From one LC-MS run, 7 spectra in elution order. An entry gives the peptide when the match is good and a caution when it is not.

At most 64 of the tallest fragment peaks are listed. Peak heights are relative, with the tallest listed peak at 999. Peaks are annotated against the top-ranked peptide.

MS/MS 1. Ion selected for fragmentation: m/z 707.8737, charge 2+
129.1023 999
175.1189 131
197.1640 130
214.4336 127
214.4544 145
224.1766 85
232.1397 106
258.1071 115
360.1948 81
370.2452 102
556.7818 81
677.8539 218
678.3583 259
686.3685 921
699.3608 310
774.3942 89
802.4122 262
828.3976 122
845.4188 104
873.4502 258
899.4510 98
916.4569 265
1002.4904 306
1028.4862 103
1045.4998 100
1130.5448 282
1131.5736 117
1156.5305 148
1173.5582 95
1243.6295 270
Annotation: 175.1189 [y1 +R], 232.1397 [y2 +G], 360.1948 [y3 +Q], 774.3942 [y6 +ENK[+43.0058]], 845.4188 [y7 +A], 916.4569 [y8 +A], 1045.4998 [y9 +E], 1173.5582 [y10 +Q], 370.2452 [b3 +KLQ], 828.3976 [y7-NH3], 1028.4862 [y9-NH3], 1156.5305 [y10-NH3], 224.1766 [b2-H2O], 699.3608 [prec-NH3²⁺]
Proposed sequence: KLQEAAENK[+43.0058]QGR
Probability correct: 0.80
Also possible: another sequence or form (0.20)

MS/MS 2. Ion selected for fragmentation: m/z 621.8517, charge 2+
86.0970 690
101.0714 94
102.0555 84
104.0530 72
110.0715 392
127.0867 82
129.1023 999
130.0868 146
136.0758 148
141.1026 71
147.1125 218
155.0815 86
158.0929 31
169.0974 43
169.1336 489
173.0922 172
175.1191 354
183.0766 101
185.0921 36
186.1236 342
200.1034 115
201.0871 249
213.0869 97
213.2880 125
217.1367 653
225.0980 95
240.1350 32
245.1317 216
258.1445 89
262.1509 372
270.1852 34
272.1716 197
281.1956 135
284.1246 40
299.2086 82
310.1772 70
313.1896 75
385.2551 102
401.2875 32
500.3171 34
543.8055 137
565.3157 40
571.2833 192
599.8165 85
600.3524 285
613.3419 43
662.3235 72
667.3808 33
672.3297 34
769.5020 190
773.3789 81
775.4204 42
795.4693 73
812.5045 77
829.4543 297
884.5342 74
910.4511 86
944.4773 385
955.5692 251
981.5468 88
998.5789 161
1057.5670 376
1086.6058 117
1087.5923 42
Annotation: -
Proposed sequence: no confident match

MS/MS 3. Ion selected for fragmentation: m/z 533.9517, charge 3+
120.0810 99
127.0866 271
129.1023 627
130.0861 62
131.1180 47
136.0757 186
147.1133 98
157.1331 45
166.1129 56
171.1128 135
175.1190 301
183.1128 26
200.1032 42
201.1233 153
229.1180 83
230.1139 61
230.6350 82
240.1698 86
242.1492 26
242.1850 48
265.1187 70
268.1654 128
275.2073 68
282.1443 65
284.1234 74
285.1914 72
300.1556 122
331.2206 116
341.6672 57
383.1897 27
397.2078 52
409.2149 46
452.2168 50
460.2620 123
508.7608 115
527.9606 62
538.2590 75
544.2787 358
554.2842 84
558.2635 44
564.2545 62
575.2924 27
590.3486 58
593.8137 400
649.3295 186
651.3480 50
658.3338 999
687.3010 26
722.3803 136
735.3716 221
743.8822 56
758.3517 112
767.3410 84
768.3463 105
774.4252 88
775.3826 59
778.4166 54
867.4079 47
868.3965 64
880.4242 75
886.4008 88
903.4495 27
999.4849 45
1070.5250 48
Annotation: 175.1190 [y1 +R], 331.2206 [y2 +R], 166.1129 [y2²⁺], 460.2620 [y3 +E], 230.6350 [y3²⁺], 575.2924 [y4 +D], 452.2168 [y7²⁺ +QAE], 508.7608 [y8²⁺ +L], 544.2787 [y9²⁺ +A], 593.8137 [y10²⁺ +V], 658.3338 [y11²⁺ +E], 743.8822 [y12²⁺ +K[+43.0058]], 285.1914 [b2 +LK[+43.0058]], 558.2635 [y4-NH3], 687.3010 [y5-NH3], 758.3517 [y6-NH3], 886.4008 [y7-NH3], 999.4849 [y8-NH3], 1070.5250 [y9-NH3], 649.3295 [y11-H2O²⁺], 735.3716 [y12-NH3²⁺], 268.1654 [b2-NH3], 397.2078 [b3-NH3], 171.1128 [internal VA], 200.1032 [internal QA], 201.1233 [internal EV-CO], 229.1180 [internal EV], 242.1492 [internal LQ], 282.1443 [internal EVA-H2O], 300.1556 [internal EVA]
Proposed sequence: LK[+43.0058]EVALQAEDERR
Probability correct: 0.85
Also possible: [+43.0058]-LKEVALQAEDERR (0.05)
The doubt is over which residue is modified.

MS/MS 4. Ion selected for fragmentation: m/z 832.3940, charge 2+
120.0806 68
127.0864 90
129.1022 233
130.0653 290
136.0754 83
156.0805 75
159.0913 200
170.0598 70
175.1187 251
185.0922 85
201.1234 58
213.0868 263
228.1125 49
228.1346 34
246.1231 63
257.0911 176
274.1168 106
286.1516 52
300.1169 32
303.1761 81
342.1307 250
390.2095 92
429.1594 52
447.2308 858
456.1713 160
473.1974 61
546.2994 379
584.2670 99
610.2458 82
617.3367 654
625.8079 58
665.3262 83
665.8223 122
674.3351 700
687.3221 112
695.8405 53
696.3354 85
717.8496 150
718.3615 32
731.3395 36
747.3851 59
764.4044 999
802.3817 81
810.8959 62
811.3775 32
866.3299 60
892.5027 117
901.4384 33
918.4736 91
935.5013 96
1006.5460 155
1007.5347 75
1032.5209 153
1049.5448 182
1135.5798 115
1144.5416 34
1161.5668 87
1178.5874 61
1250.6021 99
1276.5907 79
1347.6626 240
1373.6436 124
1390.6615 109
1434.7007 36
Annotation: -
Proposed sequence: no peptide assigned

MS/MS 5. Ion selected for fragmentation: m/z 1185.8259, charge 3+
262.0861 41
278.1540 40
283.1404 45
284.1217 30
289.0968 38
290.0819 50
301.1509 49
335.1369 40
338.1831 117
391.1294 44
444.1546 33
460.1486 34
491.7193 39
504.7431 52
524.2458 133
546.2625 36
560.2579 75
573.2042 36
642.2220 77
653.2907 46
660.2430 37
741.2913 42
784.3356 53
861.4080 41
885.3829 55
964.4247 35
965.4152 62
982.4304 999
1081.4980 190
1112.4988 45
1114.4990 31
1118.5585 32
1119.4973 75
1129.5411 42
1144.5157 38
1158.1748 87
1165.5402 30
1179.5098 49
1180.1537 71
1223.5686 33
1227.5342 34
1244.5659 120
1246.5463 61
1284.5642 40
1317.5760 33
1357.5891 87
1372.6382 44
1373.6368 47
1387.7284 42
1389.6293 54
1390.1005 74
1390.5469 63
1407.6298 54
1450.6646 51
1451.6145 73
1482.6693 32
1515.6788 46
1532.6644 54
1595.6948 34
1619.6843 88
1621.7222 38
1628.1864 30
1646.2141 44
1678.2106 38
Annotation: 338.1831 [y2 +YR], 524.2458 [y4 +GE], 653.2907 [y5 +E], 784.3356 [y6 +M], 885.3829 [y7 +T], 982.4304 [y8 +P], 491.7193 [y8²⁺], 1081.4980 [y9 +V], 1244.5659 [y10 +Y], 1372.6382 [y11 +Q], 1532.6644 [y12 +C[+57.0215]], 1619.6843 [y13 +S], 1390.1005 [y22²⁺], 1678.2106 [y27²⁺], 301.1509 [b3 +QAT], 1451.6145 [b24²⁺], 964.4247 [y8-H2O], 965.4152 [y8-NH3], 1227.5342 [y10-NH3], 283.1404 [b3-H2O], 284.1217 [b3-NH3], 444.1546 [b4-NH3], 573.2042 [b5-NH3], 1179.5098 [prec-H2O³⁺], 262.0861 [internal TC[+57.0215]], 289.0968 [internal C[+57.0215]Q], 290.0819 [internal C[+57.0215]E], 391.1294 [internal TC[+57.0215]E], 1373.6368 [y11 M+1]
Proposed sequence: QATC[+57.0215]ESVFNN[+0.9840]DRTM[+15.9949]TYSC[+57.0215]QYVPTMEGEYR isolated at M+1
Probability correct: 0.45
Also possible: QATC[+57.0215]ESVFN[+0.9840]NDRTM[+15.9949]TYSC[+57.0215]QYVPTMEGEYR isolated at M+1 (0.40); another sequence or form (0.15)

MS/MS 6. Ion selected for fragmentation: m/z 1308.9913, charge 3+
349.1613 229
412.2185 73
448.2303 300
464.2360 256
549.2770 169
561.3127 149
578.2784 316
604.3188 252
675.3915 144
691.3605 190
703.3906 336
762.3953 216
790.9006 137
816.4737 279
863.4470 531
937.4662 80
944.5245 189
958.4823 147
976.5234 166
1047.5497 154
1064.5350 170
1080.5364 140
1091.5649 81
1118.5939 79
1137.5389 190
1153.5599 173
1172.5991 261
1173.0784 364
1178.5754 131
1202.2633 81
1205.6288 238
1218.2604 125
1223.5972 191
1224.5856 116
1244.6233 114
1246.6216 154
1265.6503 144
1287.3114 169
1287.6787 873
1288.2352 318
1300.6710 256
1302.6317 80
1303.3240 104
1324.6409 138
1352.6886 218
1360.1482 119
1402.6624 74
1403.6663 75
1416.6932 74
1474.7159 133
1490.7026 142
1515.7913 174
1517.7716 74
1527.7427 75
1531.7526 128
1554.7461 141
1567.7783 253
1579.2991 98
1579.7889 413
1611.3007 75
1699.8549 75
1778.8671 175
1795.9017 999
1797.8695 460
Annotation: 464.2360 [y4], 578.2784 [y5 +N], 691.3605 [y6 +L], 762.3953 [y7 +A], 863.4470 [y8 +T], 976.5234 [y9 +I], 1047.5497 [y10 +A], 1118.5939 [y11 +A], 1205.6288 [y12 +S], 1352.6886 [y13 +F], 1567.7783 [y15 +SQ], 1795.9017 [y17 +PM], 1173.0784 [y22²⁺], 1246.6216 [y23²⁺ +F], 1490.7026 [y27²⁺], 1554.7461 [y28²⁺ +Q], 1611.3007 [y29²⁺ +I], 1223.5972 [y33³⁺], 604.3188 [b6], 703.3906 [b7 +V], 816.4737 [b8 +I], 944.5245 [b9 +Q], 1091.5649 [b10 +M[+15.9949]], 1579.7889 [b14], 1360.1482 [b24²⁺], 1403.6663 [b25²⁺ +S], 1474.7159 [b27²⁺ +AA], 1778.8671 [y17-NH3], 958.4823 [y18-NH3²⁺], 1300.6710 [b12-H2O], 675.3915 [a7], 1287.3114 [prec-CH4SO³⁺], 1302.6317 [prec-H2O³⁺], 349.1613 [internal PNH], 448.2303 [internal PNHV], 561.3127 [internal PNHVI]
Proposed sequence: AAIPNHVIQM[+15.9949]LNNFPSN[+0.9840]LHPMSQFSAAITALNTESK isolated at M+1
Probability correct: 0.65
Also possible: AAIPNHVIQM[+15.9949]LNNFPSNLHPMSQFSAAITALNTESK isolated at M+2 (0.15); another sequence or form (0.20)
The extra dalton could be deamidation or an isotope peak.

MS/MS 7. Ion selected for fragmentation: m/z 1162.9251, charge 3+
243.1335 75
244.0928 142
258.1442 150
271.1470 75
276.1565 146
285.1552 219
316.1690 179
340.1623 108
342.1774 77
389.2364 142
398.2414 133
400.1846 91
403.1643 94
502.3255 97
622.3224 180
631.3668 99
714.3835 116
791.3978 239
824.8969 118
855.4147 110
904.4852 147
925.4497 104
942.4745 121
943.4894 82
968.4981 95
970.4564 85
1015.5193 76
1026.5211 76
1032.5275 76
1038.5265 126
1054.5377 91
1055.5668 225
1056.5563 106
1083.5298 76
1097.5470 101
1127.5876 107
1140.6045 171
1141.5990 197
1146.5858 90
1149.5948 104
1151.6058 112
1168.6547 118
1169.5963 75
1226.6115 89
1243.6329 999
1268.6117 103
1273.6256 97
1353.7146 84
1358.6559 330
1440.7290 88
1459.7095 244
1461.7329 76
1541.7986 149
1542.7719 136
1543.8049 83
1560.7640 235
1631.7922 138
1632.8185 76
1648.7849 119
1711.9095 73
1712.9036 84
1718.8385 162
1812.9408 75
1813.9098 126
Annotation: 276.1565 [y2 +EK], 389.2364 [y3 +I], 502.3255 [y4 +L], 631.3668 [y5 +E], 791.3978 [y6 +C[+57.0215]], 904.4852 [y7 +L], 1032.5275 [y8 +Q], 1146.5858 [y9 +N], 1243.6329 [y10 +P], 622.3224 [y10²⁺], 1358.6559 [y11 +D], 1459.7095 [y12 +T], 1560.7640 [y13 +T], 1631.7922 [y14 +A], 1718.8385 [y15 +S], 316.1690 [b3 +LAM], 714.3835 [b7], 942.4745 [b9 +NN], 1055.5668 [b10 +L], 1168.6547 [b11 +I], 1353.7146 [b13 +QG], 258.1442 [y2-H2O], 1015.5193 [y8-NH3], 1226.6115 [y10-NH3], 1542.7719 [y13-H2O], 925.4497 [b9-NH3], 1038.5265 [b10-NH3], 1151.6058 [b11-NH3], 243.1335 [internal LE], 244.0928 [internal DQ], 285.1552 [internal QGV], 340.1623 [internal PNQ], 342.1774 [internal NNL], 398.2414 [internal IQGV], 400.1846 [internal EGVN], 403.1643 [internal LC[+57.0215]E]
Proposed sequence: LAMLEGVNNLIQGVDQASATTDPNQLC[+57.0215]ELIEK isolated at M+2
Probability correct: 0.98

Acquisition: Organism(s): Dreissena polymorpha. The protease here was trypsin. Spectrometer: Q Exactive.